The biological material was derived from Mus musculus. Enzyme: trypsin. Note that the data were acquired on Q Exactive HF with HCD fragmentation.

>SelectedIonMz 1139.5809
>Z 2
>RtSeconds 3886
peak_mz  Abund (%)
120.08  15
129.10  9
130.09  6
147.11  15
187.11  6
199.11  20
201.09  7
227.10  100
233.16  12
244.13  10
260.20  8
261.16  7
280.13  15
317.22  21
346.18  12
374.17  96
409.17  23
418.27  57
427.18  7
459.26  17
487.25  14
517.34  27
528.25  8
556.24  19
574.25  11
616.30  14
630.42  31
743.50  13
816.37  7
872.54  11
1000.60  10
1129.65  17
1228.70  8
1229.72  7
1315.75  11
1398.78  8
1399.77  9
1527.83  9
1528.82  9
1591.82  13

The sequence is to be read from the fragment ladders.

Charge 2+ and m/z 1139.5809 put the neutral mass of the precursor at 2277.147 Da.

The y ladder begins at 19.018 (water plus a proton) and is read from the C-terminus:
y1 147.11: +128.09 = K
y2 260.20: +113.09 = L/I
y3 317.22: +57.02 = G
y4 418.27: +101.05 = T
y5 517.34: +99.07 = V
y6 630.42: +113.08 = L/I
y7 743.50: +113.08 = L/I
y8 872.54: +129.04 = E
y9 1000.60: +128.06 = Q
y10 1129.65: +129.05 = E
y11 1228.70: +99.05 = V
y12 1315.75: +87.05 = S
y14 1591.82: +276.07 = possibly E + M(+15.99) (order not shown)
Last y ion to whole peptide (MH+): 686.33 = an open gap

b series (read from the N-terminus; start 1.007, a proton):
b2 201.09: +200.08 = possibly A + E (order not shown)
b4 427.18: +226.09 = possibly E + P (order not shown)
b5 574.25: +147.07 = F
b7 816.37: +242.12 = possibly E + L/I, or K + N, or N + Q (order not shown)

From b 574.25, y 1591.82 and the neutral mass: 113.09 = L/I
From b 816.37, y 1591.82 and the neutral mass: 129.03 = E
From b 816.37, y 1315.75 and the neutral mass: 147.04 = M(+15.99)

Reading, N- to C-terminus: [200.08 Da][226.09 Da]FLEM(+15.99)SVEQELLVTGLK (unresolved stretches are given as masses). Any L could be I.

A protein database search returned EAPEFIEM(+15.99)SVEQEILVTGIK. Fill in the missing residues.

EA weighs 200.080, for the gap of 200.08.
PE weighs 226.095, for the gap of 226.09.
The whole peptide comes to 2277.145 Da, against 2277.147 measured.

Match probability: 0.99
Matched peaks: 120.08: imm(F), 129.10: y1-H2O+, 130.09: y1-NH3+, 147.11: y1+, 187.11: internal SV, 199.11: internal PE-CO, 201.09: b2+, 227.10: internal PE, 233.16: internal FI-CO, 260.20: y2+, 261.16: internal FI, 280.13: b3-H2O+, 317.22: y3+, 374.17: internal PEF, 409.17: b4-H2O+, 418.27: y4+, 427.18: b4+, 487.25: internal PEFI, 517.34: y5+, 556.24: b5-H2O+, 574.25: b5+, 616.30: internal PEFIE, 630.42: y6+, 743.50: y7+, 816.37: b7+, 872.54: y8+, 1000.60: y9+, 1129.65: y10+, 1228.70: y11+, 1315.75: y12+, 1398.78: y13-CH4SO+, 1399.77: y13-CH4SO+ iso1, 1527.83: y14-CH4SO+, 1528.82: y14-CH4SO+ iso1, 1591.82: y14+